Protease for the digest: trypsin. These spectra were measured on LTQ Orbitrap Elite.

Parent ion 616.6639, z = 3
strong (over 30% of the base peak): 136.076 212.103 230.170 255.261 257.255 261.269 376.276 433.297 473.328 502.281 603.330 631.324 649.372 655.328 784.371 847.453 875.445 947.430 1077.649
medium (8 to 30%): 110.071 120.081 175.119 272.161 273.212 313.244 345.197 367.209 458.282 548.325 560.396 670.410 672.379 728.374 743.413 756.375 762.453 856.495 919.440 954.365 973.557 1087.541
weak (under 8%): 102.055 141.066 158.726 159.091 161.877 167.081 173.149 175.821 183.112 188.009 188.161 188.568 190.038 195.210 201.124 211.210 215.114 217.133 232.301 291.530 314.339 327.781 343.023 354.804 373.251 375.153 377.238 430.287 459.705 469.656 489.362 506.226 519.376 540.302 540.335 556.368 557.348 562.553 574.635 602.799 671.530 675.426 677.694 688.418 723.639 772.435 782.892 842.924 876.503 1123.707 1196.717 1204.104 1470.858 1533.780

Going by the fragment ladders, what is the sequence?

The precursor at m/z 616.6639, charge 3+, has a neutral mass of 1846.970 Da.

y ions read from the C-terminal end; the starting point is water plus a proton (19.018):
y1 376.276: +357.258 = K(+229.16)
y2 433.297: +57.021 = G
y3 548.325: +115.028 = D
y4 649.372: +101.047 = T
y5 762.453: +113.081 = L/I
y6 876.503: +114.050 = N
y7 973.557: +97.054 = P
The gap from the last y ion to the whole peptide (MH+) is 874.42, which corresponds to residues not identified by this step

With a proton (1.007) as the starting point, the b ladder from the N-terminus reads:
b? 502.281: +501.274 = residues not identified by this step
b? 631.324: +129.043 = E
b? 728.374: +97.050 = P
b? 875.445: +147.071 = F

From these steps alone: <501.274>EPFPNLTDGK[+229.1629]. Read L as L or I.

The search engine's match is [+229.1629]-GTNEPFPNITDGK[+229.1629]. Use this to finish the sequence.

501.274: [+229.1629]-GTN, 501.275 by calculation
Its calculated mass is 1846.983 Da, and the precursor gives 1846.970.

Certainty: high, 90%
Explained peaks: y1 at 376.276; y2 at 433.297; y3 at 548.325; y4 at 649.372; y5 at 762.453; y6 at 876.503; y7 at 973.557; b3 at 502.281; b4 at 631.324; b5 at 728.374; b6 at 875.445; a4 at 603.330; a6 at 847.453; imm(E) at 102.055; imm(F) at 120.081; cleaved tag at 230.170